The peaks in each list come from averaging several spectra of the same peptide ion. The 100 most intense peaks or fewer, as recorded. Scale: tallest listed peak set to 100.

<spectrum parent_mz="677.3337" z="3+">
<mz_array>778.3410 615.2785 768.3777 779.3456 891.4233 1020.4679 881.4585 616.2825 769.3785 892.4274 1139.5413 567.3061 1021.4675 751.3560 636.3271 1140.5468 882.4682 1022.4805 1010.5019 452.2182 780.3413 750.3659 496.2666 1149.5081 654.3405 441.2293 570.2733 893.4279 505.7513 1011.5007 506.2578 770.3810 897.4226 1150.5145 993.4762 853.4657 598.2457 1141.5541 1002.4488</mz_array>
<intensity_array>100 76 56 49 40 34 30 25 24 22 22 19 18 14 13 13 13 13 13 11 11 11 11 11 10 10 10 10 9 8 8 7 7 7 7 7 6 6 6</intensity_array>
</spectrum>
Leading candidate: LPADVASNLEELYYNYR 0.98
Modifications: none
Elemental formula: C92H136N22O30
Calculated mass: 2028.9793 Da
Explained intensity: 94%
Bonds covered: 10 of 16
Annotation: 452.22 = y3+, 615.28 = y4+, 778.34 = y5+, 891.42 = y6+, 1020.47 = y7+, 1149.51 = y8+, 496.27 = b5+, 567.31 = b6+, 654.34 = b7+, 768.38 = b8+, 881.46 = b9+, 1010.50 = b10+, 1139.54 = b11+, 1002.45 = y7-H2O+, 636.33 = b7-H2O+, 750.37 = b8-H2O+, 751.36 = b8-NH3+, 993.48 = b10-NH3+, 853.47 = a9+, 616.28 = y4+ isotope, 769.38 = b8+ isotope, 770.38 = b8+ 2nd isotope, 779.35 = y5+ isotope, 780.34 = y5+ 2nd isotope, 882.47 = b9+ isotope, 892.43 = y6+ isotope, 893.43 = y6+ 2nd isotope, 1011.50 = b10+ isotope, 1021.47 = y7+ isotope, 1022.48 = y7+ 2nd isotope, 1140.55 = b11+ isotope, 1141.55 = b11+ 2nd isotope, 1150.51 = y8+ isotope

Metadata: Sample organism: Zea mays. The peptide ions were fragmented by CID.